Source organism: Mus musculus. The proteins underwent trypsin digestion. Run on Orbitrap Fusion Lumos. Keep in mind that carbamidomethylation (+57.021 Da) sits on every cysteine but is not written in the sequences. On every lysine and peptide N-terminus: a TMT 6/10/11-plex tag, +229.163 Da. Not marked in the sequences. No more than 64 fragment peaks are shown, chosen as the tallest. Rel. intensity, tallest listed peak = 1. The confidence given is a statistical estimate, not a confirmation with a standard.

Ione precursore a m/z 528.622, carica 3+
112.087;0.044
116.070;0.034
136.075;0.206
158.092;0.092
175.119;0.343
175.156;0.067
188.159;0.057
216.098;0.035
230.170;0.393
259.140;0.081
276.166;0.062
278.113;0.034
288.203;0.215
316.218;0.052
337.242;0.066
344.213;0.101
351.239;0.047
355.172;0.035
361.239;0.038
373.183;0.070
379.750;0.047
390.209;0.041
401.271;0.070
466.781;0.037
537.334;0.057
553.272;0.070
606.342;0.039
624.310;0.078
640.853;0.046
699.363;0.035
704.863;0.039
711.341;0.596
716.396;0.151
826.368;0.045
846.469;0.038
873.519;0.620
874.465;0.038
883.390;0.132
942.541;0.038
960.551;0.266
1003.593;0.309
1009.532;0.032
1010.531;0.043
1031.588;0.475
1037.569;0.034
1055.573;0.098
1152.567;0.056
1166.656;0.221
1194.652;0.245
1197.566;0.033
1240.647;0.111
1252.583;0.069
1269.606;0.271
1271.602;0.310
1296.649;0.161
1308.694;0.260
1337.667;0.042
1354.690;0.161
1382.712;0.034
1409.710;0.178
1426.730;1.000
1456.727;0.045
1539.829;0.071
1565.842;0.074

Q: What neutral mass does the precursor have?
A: A neutral mass of 1582.844 Da follows from (m/z − 1.00728) × 3.

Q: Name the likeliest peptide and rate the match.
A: NKGDSAYNTR (confident)

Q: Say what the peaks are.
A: Imm-R-NH3 (112.087), Imm-Y (136.075), y1-NH3 (158.092), y1 (175.119), int. NT (216.098), tag ion (230.170), y2-NH3 (259.140), y2 (276.166), int. YN (278.113), a1 (316.218), b1 (344.213), b2++ (351.239), y3-NH3 (373.183), b3++ (379.750), y3 (390.209), y4 (553.272), y5 (624.310), y6 (711.341), y7 (826.368), b4 (873.519), y8 (883.390), b5-H2O (942.541), b5 (960.551), a6 (1003.593), b6 (1031.588), a7 (1166.656), b7 (1194.652), y9 (1240.647), b8 (1308.694)

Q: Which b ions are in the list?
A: b1, b2, b3, b4, b5, b6, b7 and b8.